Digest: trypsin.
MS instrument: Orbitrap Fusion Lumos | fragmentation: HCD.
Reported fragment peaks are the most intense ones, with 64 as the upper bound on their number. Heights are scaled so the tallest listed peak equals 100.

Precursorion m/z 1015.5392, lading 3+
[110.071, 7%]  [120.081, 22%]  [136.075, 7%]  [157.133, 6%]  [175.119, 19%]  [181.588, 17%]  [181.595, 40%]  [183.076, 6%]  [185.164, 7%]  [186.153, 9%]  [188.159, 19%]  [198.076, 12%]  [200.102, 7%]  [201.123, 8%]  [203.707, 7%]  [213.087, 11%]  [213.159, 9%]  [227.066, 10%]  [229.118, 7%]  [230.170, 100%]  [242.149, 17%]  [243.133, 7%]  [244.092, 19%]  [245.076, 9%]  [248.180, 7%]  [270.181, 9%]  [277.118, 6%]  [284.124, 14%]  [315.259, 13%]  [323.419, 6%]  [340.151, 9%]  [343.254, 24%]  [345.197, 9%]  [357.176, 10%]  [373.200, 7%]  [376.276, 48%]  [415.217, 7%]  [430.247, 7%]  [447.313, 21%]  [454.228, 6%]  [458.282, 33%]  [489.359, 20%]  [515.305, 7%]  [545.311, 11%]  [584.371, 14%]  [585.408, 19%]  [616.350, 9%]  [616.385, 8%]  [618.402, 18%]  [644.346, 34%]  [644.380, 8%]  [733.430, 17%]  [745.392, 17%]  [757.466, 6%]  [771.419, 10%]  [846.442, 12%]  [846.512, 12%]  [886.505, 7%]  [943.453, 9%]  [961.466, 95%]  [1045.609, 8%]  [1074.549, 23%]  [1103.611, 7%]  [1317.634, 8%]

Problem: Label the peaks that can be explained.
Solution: 376.28 y(1)+ | 489.36 y(2)+ | 618.40 y(3)+ | 733.43 y(4)+ | 846.51 y(5)+ | 1045.61 y(7)+ | 343.25 b(1)+ | 458.28 b(2)+ | 515.31 b(3)+ | 644.35 b(4)+ | 745.39 b(5)+ | 846.44 b(6)+ | 961.47 b(7)+ | 1074.55 b(8)+ | 1317.63 b(10)+ | 943.45 b(7)-H2O+ | 315.26 a(1)+ | 616.35 a(4)+ | 200.10 QA internal | 201.12 DL-CO internal | 227.07 DE-H2O internal | 229.12 DL internal | 242.15 LQ internal | 243.13 EL internal | 244.09 QD internal | 245.08 DE internal | 357.18 DLQ internal | 230.17 tag ion

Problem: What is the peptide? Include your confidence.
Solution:
1) [TMT6plex]-LDGETTDLQDQIAELQAQIDELK[TMT6plex] - 0.99

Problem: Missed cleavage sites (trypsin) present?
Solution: The peptide contains none.

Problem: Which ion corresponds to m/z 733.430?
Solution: The annotation at m/z 733.430 is y(4)+, which stands for the last 4 residues (DELK), charge 1+.

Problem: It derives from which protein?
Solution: Myosin-10 (A0A480HB69), residues 1053 to 1075 (shared; other genes: 10).

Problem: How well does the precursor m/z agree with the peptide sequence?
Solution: The m/z calculates to 1015.5395, so the error is -0.3 ppm.